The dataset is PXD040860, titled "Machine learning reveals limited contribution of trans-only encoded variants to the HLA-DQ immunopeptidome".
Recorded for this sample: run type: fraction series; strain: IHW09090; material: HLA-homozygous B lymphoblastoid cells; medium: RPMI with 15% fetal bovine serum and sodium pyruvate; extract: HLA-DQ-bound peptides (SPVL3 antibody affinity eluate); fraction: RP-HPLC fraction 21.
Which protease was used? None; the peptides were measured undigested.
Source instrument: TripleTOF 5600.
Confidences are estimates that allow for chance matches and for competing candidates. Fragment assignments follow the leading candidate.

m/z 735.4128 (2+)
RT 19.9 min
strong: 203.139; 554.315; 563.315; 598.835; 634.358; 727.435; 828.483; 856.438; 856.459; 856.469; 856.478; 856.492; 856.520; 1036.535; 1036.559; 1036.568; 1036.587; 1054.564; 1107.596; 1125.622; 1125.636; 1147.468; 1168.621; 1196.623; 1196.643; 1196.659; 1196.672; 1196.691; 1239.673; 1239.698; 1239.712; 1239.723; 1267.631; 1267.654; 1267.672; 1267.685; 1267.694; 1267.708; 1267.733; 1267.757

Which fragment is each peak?
203.139  y2
1239.712  y12
727.435  b6
856.469  b7
1054.564  b9
1125.622  b10
563.315  b10^2
1196.643  b11
598.835  b11^2
1267.685  b12
1036.559  b9-H2O
1107.596  b10-H2O
828.483  a7
1239.698  a12

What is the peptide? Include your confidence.
VMRIINEPTAAAIA [0.99]